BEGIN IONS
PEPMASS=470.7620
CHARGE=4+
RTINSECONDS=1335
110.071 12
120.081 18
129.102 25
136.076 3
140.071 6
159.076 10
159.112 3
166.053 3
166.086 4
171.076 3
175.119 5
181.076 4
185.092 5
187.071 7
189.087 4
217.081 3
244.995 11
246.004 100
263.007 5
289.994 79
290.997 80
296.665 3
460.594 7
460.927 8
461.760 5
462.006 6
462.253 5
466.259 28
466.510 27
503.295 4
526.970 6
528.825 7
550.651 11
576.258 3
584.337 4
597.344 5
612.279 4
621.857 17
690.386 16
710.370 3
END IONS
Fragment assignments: H immonium = 110.071, y1 = 175.119, y11^3+ = 460.594, y11^3+ isotope = 460.927, parent-18^4+ = 466.259, parent-17^4+ = 466.510, y12^3+ = 503.295, y13^3+ = 526.970, y8^2+ = 528.825, y14^3+ = 550.651, y15^3+ = 584.337, y10^2+ = 621.857, y11^2+ = 690.386
Proposed peptide: ETAAKHGEAQVKIWRR
Conf.: high, 99%
Modified residues: none
Error: +0.7 ppm
Intensity explained: 27%
Backbone bonds with an ion: 8 of 15
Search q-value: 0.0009

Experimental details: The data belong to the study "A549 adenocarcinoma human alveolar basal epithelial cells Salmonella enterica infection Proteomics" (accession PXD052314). Species listed for the study: Escherichia coli and Homo sapiens. Sample conditions: strain: A549; material: cells. Digestion protocol: none (no protease). Peptides were fragmented with HCD and the spectra were recorded on Orbitrap Exploris 480.